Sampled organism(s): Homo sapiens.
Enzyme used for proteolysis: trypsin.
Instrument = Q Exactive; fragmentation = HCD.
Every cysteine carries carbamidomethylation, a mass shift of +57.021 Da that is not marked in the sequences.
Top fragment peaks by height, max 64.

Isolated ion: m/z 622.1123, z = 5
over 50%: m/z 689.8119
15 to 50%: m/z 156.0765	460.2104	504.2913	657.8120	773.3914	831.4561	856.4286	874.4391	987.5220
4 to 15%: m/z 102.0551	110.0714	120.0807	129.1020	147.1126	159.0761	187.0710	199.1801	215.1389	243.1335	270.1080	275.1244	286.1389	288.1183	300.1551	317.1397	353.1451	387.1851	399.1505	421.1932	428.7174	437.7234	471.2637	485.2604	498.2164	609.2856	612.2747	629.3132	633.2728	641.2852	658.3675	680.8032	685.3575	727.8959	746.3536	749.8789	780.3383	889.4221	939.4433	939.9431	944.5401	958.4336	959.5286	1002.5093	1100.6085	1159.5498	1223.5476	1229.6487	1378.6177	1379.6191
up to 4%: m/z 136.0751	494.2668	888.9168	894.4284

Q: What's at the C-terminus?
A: That is histidine (H).

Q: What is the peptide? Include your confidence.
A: SRIFPGDTILETGEVIPPM[Oxidation]KEFPDQHH - 99%

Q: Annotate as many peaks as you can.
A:
imm(E): 102.06
imm(H): 110.07
imm(F): 120.08
y1: 156.08
TG internal: 159.08
GE internal: 187.07
TI internal: 215.14
LE internal: 243.13
PGD internal: 270.11
y2-H2O: 275.12
GEV internal: 286.14
ETG internal: 288.12
y5(2+): 317.14
GDTI internal: 387.19
y3: 421.19
b8-H2O(2+): 428.72
b8(2+): 437.72
y11(3+): 460.21
b9-H2O(2+): 485.26
b9(2+): 494.27
b4: 504.29
y10-CH4SO(2+): 609.29
y5: 633.27
y10(2+): 641.29
y11-CH4SO(2+): 657.81
b6: 658.37
y11-H2O(2+): 680.80
b13-H2O(2+): 685.36
y11(2+): 689.81
y12(2+): 746.35
b14-H2O(2+): 749.88
b7: 773.39
y6: 780.34
b8-H2O: 856.43
b8: 874.44
y15(2+): 888.92
y15(2+) isotope: 889.42
y16(2+): 939.44
y16(2+) isotope: 939.94
a9: 959.53
b9: 987.52
b10: 1100.61
b11: 1229.65
y11: 1378.62
y11 isotope: 1379.62

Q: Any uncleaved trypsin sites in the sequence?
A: Count: 2. Location: after R2 and K20.

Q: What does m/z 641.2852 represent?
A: You are looking at y10(2+) at m/z 641.2852, which corresponds to the last 10 residues (PMKEFPDQHH), charge 2+.

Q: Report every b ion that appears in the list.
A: b4, b6, b7, b8, b9, b10 and b11.